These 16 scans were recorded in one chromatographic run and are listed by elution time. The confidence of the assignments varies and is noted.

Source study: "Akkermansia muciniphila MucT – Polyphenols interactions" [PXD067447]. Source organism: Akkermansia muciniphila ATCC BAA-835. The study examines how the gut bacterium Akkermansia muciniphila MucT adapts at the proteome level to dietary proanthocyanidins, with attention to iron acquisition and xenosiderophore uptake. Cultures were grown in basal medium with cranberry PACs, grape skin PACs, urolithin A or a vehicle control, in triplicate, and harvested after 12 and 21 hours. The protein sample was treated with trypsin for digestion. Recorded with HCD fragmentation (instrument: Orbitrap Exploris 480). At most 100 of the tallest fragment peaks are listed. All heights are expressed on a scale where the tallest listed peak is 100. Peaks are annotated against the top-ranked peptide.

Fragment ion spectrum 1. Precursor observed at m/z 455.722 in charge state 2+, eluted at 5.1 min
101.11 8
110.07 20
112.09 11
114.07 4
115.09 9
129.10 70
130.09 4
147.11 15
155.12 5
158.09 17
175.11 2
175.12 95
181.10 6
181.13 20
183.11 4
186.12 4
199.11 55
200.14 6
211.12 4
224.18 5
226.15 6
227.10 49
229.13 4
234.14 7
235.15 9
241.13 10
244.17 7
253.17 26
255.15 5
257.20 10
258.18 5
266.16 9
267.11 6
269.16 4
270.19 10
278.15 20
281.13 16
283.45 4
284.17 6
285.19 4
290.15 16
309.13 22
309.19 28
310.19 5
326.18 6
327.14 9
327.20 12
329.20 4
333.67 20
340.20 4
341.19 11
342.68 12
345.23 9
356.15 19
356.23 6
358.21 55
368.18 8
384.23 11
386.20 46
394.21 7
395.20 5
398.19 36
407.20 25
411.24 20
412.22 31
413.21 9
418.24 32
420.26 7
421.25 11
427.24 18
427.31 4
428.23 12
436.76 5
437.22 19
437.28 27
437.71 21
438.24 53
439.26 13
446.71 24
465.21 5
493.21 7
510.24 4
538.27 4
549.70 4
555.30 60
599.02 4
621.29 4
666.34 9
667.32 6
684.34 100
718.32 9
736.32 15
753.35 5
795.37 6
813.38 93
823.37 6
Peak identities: nothing assigned
Candidates, best first: no reliable match

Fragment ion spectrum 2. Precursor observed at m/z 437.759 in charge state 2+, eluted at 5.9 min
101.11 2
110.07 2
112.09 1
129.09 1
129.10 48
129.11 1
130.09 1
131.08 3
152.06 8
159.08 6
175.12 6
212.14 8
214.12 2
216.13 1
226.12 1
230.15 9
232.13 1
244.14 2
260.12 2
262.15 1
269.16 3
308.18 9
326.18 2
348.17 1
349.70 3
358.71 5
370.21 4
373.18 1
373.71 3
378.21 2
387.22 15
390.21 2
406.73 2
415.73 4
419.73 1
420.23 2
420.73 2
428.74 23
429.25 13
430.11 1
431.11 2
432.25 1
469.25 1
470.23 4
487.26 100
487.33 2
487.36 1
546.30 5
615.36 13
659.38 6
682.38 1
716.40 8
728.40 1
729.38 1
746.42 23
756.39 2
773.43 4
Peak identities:
101.11,a1
112.09,imm R-NH3
129.11,imm R
175.12,y1
216.13,b2
373.71,y6 2+
429.25,precursor-NH3 2+
432.25,y3
546.30,y4
659.38,y5
728.40,y6-H2O
729.38,y6-NH3
746.42,y6
Candidates, best first:
1) KSINKER | 90%

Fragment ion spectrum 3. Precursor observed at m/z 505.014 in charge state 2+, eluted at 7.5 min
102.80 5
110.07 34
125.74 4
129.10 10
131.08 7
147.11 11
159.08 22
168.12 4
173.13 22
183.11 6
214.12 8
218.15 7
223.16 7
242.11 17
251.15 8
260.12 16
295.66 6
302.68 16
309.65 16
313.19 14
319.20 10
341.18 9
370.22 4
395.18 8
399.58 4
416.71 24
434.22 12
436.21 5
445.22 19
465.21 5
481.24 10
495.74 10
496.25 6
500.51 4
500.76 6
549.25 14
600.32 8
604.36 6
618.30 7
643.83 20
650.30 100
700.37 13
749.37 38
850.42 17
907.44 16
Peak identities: nothing assigned
Candidates, best first: unknown
A peptide near this m/z would explain some peaks: TGTVTDDTAK (2+), giving y1 147.11, b2 159.08, y2 218.15, b3 260.12, y3 319.20, y4 434.22, y5 549.25, y6 650.30, y7 749.37, y8 850.42, y9 907.44

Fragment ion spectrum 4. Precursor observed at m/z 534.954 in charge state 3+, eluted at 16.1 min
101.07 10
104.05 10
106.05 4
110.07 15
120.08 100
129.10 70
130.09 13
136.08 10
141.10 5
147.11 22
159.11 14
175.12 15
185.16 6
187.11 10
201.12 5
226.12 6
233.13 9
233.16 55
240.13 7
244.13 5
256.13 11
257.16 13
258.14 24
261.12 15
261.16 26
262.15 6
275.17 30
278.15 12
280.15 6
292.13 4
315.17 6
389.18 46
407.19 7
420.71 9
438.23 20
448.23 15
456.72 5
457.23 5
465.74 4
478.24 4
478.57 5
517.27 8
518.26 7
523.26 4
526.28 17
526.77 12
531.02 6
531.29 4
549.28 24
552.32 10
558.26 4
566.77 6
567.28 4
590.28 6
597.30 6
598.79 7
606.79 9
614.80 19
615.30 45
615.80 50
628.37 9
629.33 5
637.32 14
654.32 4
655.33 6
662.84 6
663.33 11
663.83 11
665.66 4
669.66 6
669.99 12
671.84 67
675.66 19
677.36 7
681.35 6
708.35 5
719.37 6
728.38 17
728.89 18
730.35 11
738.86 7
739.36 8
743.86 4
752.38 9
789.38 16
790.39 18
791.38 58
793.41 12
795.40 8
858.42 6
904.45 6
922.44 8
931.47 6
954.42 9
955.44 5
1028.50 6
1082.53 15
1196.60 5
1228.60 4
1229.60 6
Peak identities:
120.08,imm F
129.10,y1-H2O
130.09,y1-NH3
136.08,imm Y
147.11,y1
233.16,a2
244.13,y2-NH3
261.16,b2
315.17,internal SAR
407.19,internal DYK
448.23,y11 3+
457.23,y7-H2O 2+
552.32,y4
598.79,b10-H2O 2+
662.84,b11-H2O 2+
663.33,b11-NH3 2+
663.83,b11-NH3 2+ M+1
671.84,b11 2+
719.37,y12-H2O 2+
728.38,y12 2+
728.89,y12 2+ M+1
1028.50,y8
Candidates, best first:
1) FLSARPYTDYKNK | 65%

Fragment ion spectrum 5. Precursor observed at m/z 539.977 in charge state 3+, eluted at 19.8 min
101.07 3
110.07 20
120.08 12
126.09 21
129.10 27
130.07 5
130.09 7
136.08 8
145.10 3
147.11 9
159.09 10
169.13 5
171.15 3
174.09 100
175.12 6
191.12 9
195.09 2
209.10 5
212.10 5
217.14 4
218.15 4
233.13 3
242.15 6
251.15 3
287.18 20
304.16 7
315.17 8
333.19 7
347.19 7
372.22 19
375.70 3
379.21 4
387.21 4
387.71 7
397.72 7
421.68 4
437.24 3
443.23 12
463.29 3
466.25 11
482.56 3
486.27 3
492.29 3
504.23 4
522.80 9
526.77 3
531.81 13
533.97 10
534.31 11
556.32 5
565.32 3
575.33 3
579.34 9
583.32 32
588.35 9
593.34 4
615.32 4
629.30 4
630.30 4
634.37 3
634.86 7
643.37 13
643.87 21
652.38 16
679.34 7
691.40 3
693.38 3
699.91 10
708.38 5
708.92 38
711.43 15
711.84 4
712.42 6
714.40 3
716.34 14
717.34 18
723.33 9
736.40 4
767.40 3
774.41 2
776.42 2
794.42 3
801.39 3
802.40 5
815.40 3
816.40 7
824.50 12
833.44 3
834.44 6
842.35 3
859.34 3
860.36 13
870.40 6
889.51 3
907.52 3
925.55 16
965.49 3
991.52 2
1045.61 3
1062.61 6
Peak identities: nothing assigned
Candidates, best first: none found
A peptide near this m/z would explain some peaks: RKGDGTWVSYYQR (3+), giving y1 175.12, b6 615.32, y4 629.30, y5 716.34, b7 801.39, y6 815.40

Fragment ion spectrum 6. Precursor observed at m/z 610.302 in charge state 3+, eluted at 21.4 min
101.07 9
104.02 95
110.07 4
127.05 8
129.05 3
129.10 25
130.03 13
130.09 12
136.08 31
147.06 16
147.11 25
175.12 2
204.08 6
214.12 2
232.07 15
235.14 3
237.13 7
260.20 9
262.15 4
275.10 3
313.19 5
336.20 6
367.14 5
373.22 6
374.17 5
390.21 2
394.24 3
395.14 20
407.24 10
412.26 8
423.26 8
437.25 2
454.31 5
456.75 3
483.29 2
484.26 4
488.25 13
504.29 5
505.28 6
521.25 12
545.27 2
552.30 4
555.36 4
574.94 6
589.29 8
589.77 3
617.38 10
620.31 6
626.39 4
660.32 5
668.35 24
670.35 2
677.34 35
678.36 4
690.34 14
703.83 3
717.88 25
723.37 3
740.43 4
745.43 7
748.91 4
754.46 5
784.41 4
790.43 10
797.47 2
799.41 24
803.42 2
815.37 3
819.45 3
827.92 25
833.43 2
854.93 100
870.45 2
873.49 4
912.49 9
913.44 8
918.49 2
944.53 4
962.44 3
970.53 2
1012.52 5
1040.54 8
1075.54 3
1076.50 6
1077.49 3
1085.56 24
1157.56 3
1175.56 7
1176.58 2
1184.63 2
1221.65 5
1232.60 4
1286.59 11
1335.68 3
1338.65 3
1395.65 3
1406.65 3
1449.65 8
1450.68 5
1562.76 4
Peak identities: nothing assigned
Candidates, best first: none found
A peptide near this m/z would explain some peaks: VHVAPLQQAPSKVPANLTTPESR (4+), giving y1 175.12, b2 237.13, y2 262.15, b3 336.20, b4 407.24, y4 488.25, b5 504.29, b6 617.38, y6 690.34, b7 745.43, y7 803.42, b8 873.49, b9 944.53, y10 1085.56, y11 1184.63

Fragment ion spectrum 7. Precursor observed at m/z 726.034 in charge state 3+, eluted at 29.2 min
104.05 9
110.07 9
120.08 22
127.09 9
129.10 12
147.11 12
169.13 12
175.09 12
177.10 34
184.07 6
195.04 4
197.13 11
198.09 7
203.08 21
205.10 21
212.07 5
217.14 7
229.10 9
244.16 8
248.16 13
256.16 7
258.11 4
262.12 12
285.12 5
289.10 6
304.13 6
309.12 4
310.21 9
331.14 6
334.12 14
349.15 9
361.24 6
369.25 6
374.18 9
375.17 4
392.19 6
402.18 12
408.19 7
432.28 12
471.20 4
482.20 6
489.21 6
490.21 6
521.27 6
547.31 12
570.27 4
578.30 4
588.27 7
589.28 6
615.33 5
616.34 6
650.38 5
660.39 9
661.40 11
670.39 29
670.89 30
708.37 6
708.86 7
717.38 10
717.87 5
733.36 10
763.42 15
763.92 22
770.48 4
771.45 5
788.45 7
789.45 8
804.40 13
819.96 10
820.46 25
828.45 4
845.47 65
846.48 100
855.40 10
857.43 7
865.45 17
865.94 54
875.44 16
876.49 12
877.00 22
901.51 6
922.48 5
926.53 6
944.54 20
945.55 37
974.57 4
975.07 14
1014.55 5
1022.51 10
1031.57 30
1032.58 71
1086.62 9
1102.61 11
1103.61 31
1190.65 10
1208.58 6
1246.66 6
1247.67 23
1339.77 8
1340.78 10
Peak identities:
104.05,imm M
120.08,imm F
129.10,y1-H2O
147.11,y1
175.09,a2
203.08,b2
334.12,b3
770.48,y7
865.45,y15 2+
Candidates, best first:
1) AMMIPSDQEQQFGPVKLEK | 30%
Probably co-isolated: GFGSASVGQIDALTK (2+), giving b2 205.10, y2 248.16, b3 262.12, b4 349.15, y3 361.24, y4 432.28, y5 547.31, y6 660.39, y7 788.45, y8 845.47, y9 944.54, y10 1031.57, y11 1102.61, y13 1246.66

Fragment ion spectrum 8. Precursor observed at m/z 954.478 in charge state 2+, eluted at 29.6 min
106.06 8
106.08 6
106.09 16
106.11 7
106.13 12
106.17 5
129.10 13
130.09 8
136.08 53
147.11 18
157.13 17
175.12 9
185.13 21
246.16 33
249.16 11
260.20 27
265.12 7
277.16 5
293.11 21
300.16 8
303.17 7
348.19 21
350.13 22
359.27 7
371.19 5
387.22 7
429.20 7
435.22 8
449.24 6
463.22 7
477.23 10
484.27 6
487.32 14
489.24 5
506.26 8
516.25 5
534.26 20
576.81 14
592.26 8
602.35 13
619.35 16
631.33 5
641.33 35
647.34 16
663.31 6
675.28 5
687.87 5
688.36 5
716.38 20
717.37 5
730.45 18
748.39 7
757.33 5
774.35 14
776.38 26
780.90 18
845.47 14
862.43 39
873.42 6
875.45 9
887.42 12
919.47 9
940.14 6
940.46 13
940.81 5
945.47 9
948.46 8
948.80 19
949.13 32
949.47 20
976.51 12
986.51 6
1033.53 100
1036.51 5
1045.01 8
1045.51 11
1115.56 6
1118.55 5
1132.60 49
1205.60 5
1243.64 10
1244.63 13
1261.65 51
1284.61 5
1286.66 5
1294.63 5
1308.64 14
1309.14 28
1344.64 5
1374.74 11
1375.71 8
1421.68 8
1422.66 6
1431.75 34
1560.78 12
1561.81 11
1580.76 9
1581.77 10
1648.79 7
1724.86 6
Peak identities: nothing assigned
Candidates, best first: not identified

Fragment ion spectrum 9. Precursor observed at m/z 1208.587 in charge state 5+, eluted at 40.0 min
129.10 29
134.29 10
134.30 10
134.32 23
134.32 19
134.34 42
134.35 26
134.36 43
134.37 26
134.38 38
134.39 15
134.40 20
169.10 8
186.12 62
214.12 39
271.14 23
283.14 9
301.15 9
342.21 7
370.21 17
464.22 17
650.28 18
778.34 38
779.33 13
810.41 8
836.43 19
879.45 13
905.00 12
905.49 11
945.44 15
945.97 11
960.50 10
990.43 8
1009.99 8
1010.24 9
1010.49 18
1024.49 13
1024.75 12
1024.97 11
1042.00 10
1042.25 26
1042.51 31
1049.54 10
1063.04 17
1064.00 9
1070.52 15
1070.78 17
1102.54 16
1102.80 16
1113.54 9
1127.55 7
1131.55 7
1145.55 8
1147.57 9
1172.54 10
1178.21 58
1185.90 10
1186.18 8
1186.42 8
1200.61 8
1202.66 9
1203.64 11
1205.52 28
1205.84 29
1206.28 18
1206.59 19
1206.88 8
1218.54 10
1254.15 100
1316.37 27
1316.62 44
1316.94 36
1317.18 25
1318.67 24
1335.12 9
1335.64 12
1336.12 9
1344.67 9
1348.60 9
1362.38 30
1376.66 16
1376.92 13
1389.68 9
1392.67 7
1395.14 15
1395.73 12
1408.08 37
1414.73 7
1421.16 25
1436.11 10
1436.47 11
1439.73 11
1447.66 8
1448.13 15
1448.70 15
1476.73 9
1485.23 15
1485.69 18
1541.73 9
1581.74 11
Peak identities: nothing assigned
Candidates, best first: not identified

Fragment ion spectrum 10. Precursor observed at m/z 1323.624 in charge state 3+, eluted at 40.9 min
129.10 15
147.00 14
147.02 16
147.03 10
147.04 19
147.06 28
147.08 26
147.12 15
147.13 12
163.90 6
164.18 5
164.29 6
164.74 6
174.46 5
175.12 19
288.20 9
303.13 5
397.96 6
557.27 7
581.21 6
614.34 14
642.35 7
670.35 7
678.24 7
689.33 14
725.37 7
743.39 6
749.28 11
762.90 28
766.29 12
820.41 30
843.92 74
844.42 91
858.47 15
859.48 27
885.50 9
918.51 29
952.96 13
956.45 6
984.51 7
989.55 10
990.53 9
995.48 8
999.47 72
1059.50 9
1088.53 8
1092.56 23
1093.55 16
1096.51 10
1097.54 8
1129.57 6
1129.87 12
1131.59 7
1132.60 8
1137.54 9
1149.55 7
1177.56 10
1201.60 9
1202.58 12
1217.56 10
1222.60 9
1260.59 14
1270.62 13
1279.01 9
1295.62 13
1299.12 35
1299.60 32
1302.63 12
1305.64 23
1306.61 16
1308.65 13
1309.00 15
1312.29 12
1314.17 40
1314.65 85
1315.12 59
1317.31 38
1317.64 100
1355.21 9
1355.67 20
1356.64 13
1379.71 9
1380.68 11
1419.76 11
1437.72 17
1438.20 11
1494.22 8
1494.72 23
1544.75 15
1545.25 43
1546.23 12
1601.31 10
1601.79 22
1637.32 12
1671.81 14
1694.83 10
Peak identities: nothing assigned
Candidates, best first: unassigned

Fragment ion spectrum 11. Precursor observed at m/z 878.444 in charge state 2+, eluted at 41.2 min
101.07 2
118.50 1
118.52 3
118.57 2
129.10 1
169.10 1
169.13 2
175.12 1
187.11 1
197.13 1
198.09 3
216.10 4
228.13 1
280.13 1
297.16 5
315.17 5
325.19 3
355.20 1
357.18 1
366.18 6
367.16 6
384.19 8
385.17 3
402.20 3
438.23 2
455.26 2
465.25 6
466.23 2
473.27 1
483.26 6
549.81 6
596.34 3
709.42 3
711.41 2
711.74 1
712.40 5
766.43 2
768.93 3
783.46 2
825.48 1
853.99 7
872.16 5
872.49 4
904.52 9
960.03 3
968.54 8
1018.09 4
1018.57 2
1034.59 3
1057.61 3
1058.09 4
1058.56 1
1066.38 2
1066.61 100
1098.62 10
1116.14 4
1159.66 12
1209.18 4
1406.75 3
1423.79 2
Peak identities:
101.07,a1
175.12,y1
366.18,b4-H2O
367.16,b4-NH3
384.19,b4
455.26,a5
465.25,b5-H2O
466.23,b5-NH3
473.27,y4
483.26,b5
Candidates, best first:
1) QTPGVNLEANMQAVQR | 60%
Probably co-isolated: QSVSVPVQTGILPIDAMIPIGRGQR (3+), giving b2 216.10, b3 315.17, b4 402.20, y7 783.46, y10 1098.62, y13 1423.79

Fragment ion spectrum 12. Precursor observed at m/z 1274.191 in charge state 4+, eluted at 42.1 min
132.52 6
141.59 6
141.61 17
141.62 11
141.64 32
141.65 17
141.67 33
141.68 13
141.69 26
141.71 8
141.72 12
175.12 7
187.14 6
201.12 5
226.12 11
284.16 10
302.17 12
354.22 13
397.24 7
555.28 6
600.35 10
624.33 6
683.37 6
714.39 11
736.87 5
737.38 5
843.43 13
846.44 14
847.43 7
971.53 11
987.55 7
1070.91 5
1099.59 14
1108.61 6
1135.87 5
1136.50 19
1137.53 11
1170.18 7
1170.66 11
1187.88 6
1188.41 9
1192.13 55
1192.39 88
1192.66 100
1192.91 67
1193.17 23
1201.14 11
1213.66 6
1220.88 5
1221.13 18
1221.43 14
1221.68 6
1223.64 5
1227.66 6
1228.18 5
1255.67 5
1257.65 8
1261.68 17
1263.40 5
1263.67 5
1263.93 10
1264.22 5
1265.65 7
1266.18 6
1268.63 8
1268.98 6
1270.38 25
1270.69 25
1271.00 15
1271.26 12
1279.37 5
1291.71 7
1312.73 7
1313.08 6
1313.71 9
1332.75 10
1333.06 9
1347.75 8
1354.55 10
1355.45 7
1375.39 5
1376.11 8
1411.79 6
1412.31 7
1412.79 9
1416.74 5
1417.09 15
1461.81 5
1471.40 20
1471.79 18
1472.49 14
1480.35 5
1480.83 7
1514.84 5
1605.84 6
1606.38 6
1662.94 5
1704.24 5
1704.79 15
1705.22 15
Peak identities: nothing assigned
Candidates, best first: none found

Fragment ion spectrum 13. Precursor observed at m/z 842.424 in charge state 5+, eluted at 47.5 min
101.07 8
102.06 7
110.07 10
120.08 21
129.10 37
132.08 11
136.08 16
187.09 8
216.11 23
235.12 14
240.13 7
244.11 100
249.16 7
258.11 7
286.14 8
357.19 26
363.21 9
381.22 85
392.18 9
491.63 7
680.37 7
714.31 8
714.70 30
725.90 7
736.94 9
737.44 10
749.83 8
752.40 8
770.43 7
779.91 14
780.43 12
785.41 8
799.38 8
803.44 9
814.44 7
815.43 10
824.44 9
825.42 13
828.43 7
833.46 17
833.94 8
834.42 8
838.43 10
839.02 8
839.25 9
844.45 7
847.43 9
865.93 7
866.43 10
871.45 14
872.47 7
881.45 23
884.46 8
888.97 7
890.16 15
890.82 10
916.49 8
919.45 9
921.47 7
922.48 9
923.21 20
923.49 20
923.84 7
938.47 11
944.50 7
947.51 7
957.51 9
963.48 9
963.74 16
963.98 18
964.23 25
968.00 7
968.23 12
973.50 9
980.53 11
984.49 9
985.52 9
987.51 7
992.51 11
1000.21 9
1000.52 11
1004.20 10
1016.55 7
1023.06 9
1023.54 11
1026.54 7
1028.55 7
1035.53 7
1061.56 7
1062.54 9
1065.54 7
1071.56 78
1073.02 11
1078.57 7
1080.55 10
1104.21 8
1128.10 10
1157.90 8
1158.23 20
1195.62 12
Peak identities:
101.07,imm Q
102.06,imm E
110.07,imm H
120.08,imm F
129.10,y1-H2O
136.08,imm Y
216.11,a2
244.11,b2
258.11,internal ADA
286.14,internal DAV
357.19,b3
363.21,y3-H2O
381.22,y3
392.18,internal IYD
680.37,y6
714.70,y20 3+
752.40,y21 3+
799.38,b13 2+
825.42,y7-H2O
839.02,precursor-NH3 5+
847.43,y24 3+
865.93,y16 2+
921.47,y17-NH3 2+
963.48,y8-NH3
973.50,y18 2+
1062.54,y20-H2O 2+
1071.56,y20 2+
1128.10,y21 2+
Candidates, best first:
1) GWIYDIEKFGMEQADAVIPVSKYTGTIASGHYAIDPHK | 90%

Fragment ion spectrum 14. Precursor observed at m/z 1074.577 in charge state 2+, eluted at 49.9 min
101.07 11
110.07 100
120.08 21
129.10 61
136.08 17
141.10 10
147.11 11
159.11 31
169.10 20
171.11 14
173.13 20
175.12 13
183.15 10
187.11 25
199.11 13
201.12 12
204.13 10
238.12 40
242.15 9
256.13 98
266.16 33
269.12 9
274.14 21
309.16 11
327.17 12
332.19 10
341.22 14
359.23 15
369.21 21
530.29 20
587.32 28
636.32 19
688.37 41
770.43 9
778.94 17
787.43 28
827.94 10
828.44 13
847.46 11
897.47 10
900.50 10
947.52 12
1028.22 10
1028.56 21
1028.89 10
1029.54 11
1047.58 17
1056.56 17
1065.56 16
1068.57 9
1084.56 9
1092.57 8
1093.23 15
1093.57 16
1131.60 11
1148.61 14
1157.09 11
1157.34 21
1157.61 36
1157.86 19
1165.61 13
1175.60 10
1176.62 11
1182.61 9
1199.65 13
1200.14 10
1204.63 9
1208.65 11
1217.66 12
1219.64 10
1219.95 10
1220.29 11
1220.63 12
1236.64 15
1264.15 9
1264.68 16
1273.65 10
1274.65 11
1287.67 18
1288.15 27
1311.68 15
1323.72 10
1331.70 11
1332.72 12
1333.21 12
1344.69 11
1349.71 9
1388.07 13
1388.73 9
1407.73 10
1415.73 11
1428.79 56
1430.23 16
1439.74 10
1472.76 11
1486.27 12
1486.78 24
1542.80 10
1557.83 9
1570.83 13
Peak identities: nothing assigned
Candidates, best first: not identified

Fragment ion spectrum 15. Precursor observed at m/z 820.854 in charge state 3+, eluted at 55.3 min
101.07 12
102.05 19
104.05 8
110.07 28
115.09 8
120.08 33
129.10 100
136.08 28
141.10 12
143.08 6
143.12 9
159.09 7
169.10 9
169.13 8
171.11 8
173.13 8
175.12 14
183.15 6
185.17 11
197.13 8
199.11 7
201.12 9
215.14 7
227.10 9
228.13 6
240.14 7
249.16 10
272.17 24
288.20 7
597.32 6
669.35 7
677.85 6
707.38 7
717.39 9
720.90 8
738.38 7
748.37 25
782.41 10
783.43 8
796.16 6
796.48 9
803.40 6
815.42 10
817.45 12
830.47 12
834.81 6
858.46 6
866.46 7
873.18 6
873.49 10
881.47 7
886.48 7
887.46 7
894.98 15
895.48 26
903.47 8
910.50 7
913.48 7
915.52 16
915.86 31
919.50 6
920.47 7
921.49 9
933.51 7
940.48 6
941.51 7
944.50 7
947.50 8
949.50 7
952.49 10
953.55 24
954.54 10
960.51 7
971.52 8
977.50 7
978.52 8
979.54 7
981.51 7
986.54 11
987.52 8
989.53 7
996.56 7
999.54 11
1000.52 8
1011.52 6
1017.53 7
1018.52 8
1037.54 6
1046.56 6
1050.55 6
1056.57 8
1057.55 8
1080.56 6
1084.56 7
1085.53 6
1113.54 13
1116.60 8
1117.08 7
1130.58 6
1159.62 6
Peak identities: nothing assigned
Candidates, best first: not identified

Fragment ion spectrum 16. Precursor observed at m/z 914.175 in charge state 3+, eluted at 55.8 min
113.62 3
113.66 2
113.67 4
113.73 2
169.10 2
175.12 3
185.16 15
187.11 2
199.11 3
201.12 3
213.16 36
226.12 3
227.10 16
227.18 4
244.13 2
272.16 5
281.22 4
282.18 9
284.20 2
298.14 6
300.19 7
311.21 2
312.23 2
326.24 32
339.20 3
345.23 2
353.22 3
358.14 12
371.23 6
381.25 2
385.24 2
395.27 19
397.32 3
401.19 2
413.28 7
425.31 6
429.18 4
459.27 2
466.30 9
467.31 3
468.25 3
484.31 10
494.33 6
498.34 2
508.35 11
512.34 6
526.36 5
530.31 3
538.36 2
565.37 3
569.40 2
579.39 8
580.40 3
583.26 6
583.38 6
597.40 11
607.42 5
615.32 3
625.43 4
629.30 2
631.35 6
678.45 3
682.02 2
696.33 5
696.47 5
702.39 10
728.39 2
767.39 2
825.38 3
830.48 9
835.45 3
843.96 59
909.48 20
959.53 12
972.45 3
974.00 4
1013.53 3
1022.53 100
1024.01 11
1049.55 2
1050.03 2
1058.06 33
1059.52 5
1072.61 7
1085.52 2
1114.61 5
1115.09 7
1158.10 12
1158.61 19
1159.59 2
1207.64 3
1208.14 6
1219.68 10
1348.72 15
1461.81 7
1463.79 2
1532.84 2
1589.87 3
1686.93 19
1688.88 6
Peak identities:
169.10,internal AP
175.12,y1
185.16,a2
187.11,internal VS
199.11,internal PE-CO
201.12,internal SL
213.16,b2
226.12,internal PGA
227.10,internal PE
227.18,internal LL
244.13,internal ATA
272.16,internal SLA
282.18,internal LAP
298.14,internal APE
300.19,internal LVS
326.24,b3
339.20,internal PGAI
345.23,y3
358.14,internal PEM
371.23,internal IEK
397.32,a4
413.28,internal LLVS
425.31,b4
429.18,internal APEM
459.27,y4
468.25,internal PGAIE
494.33,b5-H2O
512.34,b5
530.31,y5
583.26,internal PEMPGA
607.42,b6-H2O
615.32,internal PGAIEF
625.43,b6
631.35,y6
678.45,b7-H2O
696.47,b7
702.39,y7
830.48,y8
835.45,y16-NH3 2+
843.96,y16 2+
909.48,y17 2+
959.53,y9
974.00,y18 2+
1013.53,y19-H2O 2+
1022.53,y19 2+
1058.06,y20 2+
1072.61,y10
1158.10,y22 2+
1158.61,y22 2+ M+1
1207.64,y23 2+
1208.14,y23 2+ M+1
1219.68,y11
1348.72,y12
1461.81,y13
1532.84,y14
1589.87,y15
1686.93,y16
Candidates, best first:
1) VLLVSLAPEMPGAIEFIEKATANGIR via the M+1 peak | 90%